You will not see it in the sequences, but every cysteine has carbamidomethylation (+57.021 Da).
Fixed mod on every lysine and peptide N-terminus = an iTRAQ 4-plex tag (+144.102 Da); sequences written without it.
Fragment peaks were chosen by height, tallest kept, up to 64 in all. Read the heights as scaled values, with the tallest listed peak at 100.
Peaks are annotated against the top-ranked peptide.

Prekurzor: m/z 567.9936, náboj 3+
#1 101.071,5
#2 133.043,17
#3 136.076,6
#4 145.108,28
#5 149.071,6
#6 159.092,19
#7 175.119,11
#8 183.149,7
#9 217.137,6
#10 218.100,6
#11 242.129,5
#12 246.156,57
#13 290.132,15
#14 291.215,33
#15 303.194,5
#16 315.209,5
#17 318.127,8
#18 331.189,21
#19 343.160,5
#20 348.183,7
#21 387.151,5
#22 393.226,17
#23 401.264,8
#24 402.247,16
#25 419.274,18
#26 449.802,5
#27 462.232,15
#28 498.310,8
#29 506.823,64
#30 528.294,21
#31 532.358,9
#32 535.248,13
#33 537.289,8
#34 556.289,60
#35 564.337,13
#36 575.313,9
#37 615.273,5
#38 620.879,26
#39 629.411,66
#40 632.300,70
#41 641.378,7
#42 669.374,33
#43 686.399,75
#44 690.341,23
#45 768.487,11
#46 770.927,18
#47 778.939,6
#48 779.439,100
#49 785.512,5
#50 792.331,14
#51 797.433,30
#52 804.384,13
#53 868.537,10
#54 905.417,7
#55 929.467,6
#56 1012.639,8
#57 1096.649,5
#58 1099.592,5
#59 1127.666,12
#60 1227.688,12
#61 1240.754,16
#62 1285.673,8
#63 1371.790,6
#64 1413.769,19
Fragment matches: immonium Q 101.07 | intact tag 145.11 | immonium W 159.09 | y1 291.22 | a1 303.19 | y4^2 315.21 | b1 331.19 | int. LDN 343.16 | y2-H2O 401.26 | y2-NH3 402.25 | y2 419.27 | y6^2 449.80 | b2 462.23 | y7-NH3^2 498.31 | y7^2 506.82 | y3 532.36 | b7^2 537.29 | y8^2 564.34 | b3 575.31 | y9^2 620.88 | y4 629.41 | y10^2 686.40 | b4 690.34 | y5-NH3 768.49 | y5 785.51 | b5 804.38 | y7 1012.64 | y8 1127.67 | y9 1240.75 | y10 1371.79
Leading candidate: WMLDNLRPIQK (99%)
Calculated monoisotopic mass: 1700.9640 Da; Precursor mass error: -2.9 ppm; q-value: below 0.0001; Protein: Glycerol kinase 2 (Gk2, Q9WU65); Protein's organism: Mus musculus; Stretches of unproven order: none

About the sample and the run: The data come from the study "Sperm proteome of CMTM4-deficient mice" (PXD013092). The sample was prepared from Mus musculus. Recorded for this sample: material: sperm; itraq mix: Cmtm4 knockout and wild type. Cleaved with trypsin. The instrument used was Q Exactive.